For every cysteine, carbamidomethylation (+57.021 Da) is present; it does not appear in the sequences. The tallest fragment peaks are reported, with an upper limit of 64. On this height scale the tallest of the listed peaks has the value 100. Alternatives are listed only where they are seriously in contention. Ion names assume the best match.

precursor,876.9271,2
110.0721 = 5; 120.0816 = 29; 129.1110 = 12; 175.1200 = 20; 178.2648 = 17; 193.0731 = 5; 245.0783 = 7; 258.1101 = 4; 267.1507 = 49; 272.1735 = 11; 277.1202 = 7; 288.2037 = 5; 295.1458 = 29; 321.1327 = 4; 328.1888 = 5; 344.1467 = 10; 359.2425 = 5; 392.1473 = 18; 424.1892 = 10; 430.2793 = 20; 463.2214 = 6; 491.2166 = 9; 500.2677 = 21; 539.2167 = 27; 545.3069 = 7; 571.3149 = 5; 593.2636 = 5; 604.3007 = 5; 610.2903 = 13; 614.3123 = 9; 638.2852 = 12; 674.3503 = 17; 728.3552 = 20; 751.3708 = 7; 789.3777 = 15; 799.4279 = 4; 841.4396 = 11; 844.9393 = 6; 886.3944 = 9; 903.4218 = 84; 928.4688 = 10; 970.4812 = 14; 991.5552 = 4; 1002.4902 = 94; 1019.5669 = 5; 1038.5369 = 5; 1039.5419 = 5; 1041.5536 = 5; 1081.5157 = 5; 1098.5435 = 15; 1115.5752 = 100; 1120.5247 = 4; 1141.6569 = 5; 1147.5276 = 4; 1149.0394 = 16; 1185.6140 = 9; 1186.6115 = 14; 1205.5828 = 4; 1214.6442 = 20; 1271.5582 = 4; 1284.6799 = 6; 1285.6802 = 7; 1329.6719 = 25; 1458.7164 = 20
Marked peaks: 1115.5752 y10, 1002.4902 y9, 903.4218 y8, 267.1507 a2, 295.1458 b2, 120.0816 F immonium, 539.2167 b4, 1329.6719 y12, 430.2793 y4, 1458.7164 y13, 175.1200 y1, 1214.6442 y11, 392.1473 FED internal, 674.3503 y6, 789.3777 y7, 1098.5435 y10-NH3, 610.2903 a5, 638.2852 b5, 344.1467 EDV internal, 424.1892 b3, 491.2166 FEDV internal, 886.3944 y8-NH3, 277.1202 FE internal, 545.3069 y5, 751.3708 b6, 245.0783 ED internal, 328.1888 DVL internal, 288.2037 y2, 359.2425 y3, 258.1101 DAA internal
Ranked matches: {"FFEDVLVNDEDAAIR": "high"}
Chemical formula: C78H117N19O27
Precursor mass error: +1.7 ppm
Intensity explained: 71%
Cleavages seen: 13 of 14
Protein's organism: Rhizobium etli
Stretches of unproven order: none

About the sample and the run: Derived from Rhizobium etli CFN 42. Sample details: strain: CFN42; material: bacteroids from root nodules; setting: symbiosis with Phaseolus vulgaris; time: 18 days post-inoculation. The protein sample was treated with trypsin for digestion. Measured on LTQ (HCD).